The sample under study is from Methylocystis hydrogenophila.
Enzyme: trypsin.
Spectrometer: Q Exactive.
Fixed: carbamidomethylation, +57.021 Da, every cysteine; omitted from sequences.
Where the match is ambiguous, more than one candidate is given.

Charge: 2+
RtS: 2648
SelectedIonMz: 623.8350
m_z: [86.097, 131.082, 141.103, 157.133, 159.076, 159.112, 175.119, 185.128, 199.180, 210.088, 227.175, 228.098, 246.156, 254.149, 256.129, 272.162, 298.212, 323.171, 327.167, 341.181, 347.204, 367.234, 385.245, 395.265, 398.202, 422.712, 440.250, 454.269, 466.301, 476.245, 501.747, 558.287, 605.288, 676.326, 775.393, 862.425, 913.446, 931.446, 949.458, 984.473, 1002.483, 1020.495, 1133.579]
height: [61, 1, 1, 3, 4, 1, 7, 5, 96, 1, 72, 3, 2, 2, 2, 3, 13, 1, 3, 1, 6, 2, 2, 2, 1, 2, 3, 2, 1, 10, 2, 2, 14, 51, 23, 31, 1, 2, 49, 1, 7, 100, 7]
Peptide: LLASSVAEETAR, 0.99
Elemental formula: C52H91N15O20
Explained intensity: 96%
Cleavages seen: 11 of 11
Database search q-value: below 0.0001
Annotation: imm(L/I) 86.10, internal-AS-CO 131.08, internal-LA-CO 157.13, internal-AS 159.08, y1+ 175.12, internal-LA 185.13, a2+ 199.18, b2+ 227.18, y2+ 246.16, internal-LAS-H2O 254.15, internal-LAS 272.16, b3+ 298.21, y3+ 347.20, b4-H2O+ 367.23, b4+ 385.25, y8-H2O++ 422.71, b5-H2O+ 454.27, y4+ 476.25, y10-H2O++ 501.75, y11-H2O++ 558.29, y5+ 605.29, y6+ 676.33, y7+ 775.39, y8+ 862.43, y9-H2O+ 931.45, y9+ 949.46, y10-H2O+ 1002.48, y10+ 1020.50, y11+ 1133.58